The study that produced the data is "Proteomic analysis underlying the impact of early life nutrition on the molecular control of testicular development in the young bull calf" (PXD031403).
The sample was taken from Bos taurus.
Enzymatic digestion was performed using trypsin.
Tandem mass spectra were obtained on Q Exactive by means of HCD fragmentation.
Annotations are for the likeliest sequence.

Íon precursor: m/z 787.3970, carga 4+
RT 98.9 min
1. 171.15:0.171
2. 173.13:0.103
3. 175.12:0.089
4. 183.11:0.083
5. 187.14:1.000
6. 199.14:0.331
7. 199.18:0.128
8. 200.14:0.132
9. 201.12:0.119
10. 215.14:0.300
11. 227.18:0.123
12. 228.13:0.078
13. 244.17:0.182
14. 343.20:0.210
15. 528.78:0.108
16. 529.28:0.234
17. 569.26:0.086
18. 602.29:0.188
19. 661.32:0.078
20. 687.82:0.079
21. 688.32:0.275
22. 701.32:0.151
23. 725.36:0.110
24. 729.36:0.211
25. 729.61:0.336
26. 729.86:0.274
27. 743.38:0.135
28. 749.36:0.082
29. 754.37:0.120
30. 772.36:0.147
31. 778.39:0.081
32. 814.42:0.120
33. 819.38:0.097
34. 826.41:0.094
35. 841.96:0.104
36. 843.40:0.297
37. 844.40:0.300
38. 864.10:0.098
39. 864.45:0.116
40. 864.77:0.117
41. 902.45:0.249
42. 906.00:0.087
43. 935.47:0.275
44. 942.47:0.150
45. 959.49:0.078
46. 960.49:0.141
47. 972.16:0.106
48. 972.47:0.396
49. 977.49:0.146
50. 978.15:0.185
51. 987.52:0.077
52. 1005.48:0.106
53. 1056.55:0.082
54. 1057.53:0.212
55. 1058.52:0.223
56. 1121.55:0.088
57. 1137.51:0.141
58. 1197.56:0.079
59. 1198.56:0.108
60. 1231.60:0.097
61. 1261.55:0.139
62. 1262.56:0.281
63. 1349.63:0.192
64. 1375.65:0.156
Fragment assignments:
| m/z | ion |
|---|---|
| 244.17 | y(2) |
| 743.38 | y(6) |
| 814.42 | y(7) |
| 977.49 | y(8) |
| 1137.51 | y(9) |
| 569.26 | y(9)(2+) |
| 661.32 | y(11)(2+) |
| 864.10 | y(23)(3+) |
| 902.45 | y(24)(3+) |
| 935.47 | y(25)(3+) |
| 978.15 | y(26)(3+) |
| 215.14 | b(2) |
| 343.20 | b(3) |
| 725.36 | y(6)-H2O |
| 959.49 | y(8)-H2O |
| 1121.55 | y(20)-H2O(2+) |
| 754.37 | b(7)-H2O |
| 187.14 | a(2) |
Ranking: {"TIQVDNTDAEGRLILADALC(+57.02)YAHTFNPK": "90%"}
Mods: carbamidomethylation on C20; Precursor mass error: +2.7 ppm; Matched intensity: 33%; Bond coverage: 10 of 27; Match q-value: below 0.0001; Source protein: Cytosol aminopeptidase (LAP3, P00727); Location: 357-384; Species: Bos taurus; Residues whose order the peaks leave open: T1-I2, N6-D17, A18-L19, H23-N26, P27-K28